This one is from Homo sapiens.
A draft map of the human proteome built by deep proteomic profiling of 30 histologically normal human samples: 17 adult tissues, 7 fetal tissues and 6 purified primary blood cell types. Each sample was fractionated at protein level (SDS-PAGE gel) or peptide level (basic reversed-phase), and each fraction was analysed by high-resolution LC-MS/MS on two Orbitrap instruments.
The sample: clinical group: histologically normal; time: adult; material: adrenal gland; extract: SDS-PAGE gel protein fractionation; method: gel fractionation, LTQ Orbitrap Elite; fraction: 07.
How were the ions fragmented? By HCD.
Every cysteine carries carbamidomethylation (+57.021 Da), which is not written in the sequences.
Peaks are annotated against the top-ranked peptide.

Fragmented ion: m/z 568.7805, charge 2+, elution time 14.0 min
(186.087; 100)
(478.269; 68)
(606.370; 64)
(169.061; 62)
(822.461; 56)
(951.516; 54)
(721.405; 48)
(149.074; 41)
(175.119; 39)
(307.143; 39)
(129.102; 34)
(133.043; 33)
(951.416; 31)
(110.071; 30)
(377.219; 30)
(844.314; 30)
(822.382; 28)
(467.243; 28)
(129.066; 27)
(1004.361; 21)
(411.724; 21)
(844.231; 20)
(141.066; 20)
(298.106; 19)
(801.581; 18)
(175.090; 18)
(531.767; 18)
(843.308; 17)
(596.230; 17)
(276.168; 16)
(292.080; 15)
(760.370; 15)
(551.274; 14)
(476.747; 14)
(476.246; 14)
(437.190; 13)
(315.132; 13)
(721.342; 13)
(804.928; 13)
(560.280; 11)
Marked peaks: y1 175.119 | y2 276.168 | y3 377.219 | y4 478.269 | y5 606.370 | y7++ 411.724 | y8++ 476.246 | b2 186.087 | b3 315.132 | y8-H2O++ 467.243 | y9-NH3++ 531.767 | b2-NH3 169.061 | b3-NH3 298.106 | precursor-NH3++ 560.280 | y8++ iso1 476.747
Peptide candidates:
* GQETDKTTTR - very strong
PTMs: none
Molecular formula: C44H77N15O20
Monoisotopic mass: 1135.5469 Da
Matched intensity: 44%
Cleavages seen: 7 of 9
Source protein: Nck-associated protein 1 (NCKAP1, Q9Y2A7)
Taxon: Homo sapiens
Neutral mass: 1135.546 Da